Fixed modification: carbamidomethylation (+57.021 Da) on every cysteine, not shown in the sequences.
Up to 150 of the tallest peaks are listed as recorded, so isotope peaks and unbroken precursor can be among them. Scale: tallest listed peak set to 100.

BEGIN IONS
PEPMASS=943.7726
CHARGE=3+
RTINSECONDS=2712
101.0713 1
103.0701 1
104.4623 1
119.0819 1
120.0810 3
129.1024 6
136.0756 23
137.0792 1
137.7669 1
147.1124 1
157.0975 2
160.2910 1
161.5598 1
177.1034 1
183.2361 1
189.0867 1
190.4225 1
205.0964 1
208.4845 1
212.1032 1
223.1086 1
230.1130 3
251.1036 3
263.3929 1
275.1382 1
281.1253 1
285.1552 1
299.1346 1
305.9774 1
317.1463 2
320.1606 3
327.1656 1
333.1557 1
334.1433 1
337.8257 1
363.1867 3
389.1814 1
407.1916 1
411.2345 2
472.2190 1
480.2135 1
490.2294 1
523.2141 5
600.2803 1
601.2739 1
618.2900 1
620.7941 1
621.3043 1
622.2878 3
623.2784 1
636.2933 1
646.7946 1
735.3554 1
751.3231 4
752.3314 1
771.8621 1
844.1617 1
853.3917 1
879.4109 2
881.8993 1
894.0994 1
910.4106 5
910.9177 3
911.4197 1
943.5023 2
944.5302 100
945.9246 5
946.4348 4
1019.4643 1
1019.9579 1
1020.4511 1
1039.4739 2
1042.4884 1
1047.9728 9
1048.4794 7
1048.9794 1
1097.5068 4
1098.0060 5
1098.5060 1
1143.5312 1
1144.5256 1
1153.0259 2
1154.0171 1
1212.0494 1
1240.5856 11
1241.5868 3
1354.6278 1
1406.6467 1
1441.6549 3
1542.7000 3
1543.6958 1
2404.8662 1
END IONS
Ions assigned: 147.1124 (y1), 363.1867 (y3), 523.2141 (y4), 622.2878 (y5), 751.3231 (y6), 879.4109 (y7), 1042.4884 (y8), 1143.5312 (y9), 1240.5856 (y10), 620.7941 (y10(2+)), 1354.6278 (y11), 1441.6549 (y12), 1542.7000 (y13), 771.8621 (y13(2+)), 853.3917 (y14(2+)), 881.8993 (y15(2+)), 910.4106 (y16(2+)), 945.9246 (y17(2+)), 1019.4643 (y18(2+)), 1047.9728 (y19(2+)), 1097.5068 (y20(2+)), 1212.0494 (y22(2+)), 157.0975 (b2), 320.1606 (b3), 407.1916 (b4), 636.2933 (b6), 735.3554 (b7), 1039.4739 (y19-NH3(2+)), 1153.0259 (y21-NH3(2+)), 389.1814 (b4-H2O), 490.2294 (b5-H2O), 618.2900 (b6-H2O), 129.1024 (a2), 177.1034 (int GF-CO), 189.0867 (int ST), 205.0964 (int GF), 212.1032 (int NP), 223.1086 (int YS-CO), 230.1130 (int TQ), 251.1036 (int YS), 281.1253 (int SNP-H2O), 285.1552 (int QVG), 299.1346 (int SNP), 317.1463 (int STQ), 333.1557 (int GFAG), 101.0713 (Imm-Q), 120.0810 (Imm-F), 136.0756 (Imm-Y), 137.0792 (Imm-Y M+1), 752.3314 (y6 M+1), 910.9177 (y16(2+) M+1), 911.4197 (y16(2+) M+2), 1019.9579 (y18(2+) M+1), 1020.4511 (y18(2+) M+2), 1048.4794 (y19(2+) M+1), 1048.9794 (y19(2+) M+2), 1098.0060 (y20(2+) M+1), 1098.5060 (y20(2+) M+2), 1144.5256 (y9 M+1), 1241.5868 (y10 M+1), 1543.6958 (y13 M+1)
Assignment: GVYSTQVGFAGGYTSNPTYKEVCSEK, 99%
Modified residues: only the fixed ones
Theoretical neutral mass: 2828.2963 Da
Precursor mass error: -0.1 ppm
Explained intensity: 55%
Bonds covered: 22 of 25
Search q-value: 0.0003
Source protein: Mitochondrial peptide methionine sulfoxide reductase (MSRA, Q9UJ68)
Location: 87-112
Taxon: Homo sapiens
Measured neutral mass: 2828.296 Da
Order taken from the database: G1-V2, T5-Q6, S24-E25

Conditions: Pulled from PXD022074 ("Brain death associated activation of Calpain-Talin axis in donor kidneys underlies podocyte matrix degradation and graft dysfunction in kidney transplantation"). Sample species: Homo sapiens. Conditions of this sample: run type: fraction series; material: kidney cortex biopsy, pooled; fraction: gel slice 19. The protease here was trypsin. The mass spectrometer was Q Exactive HF.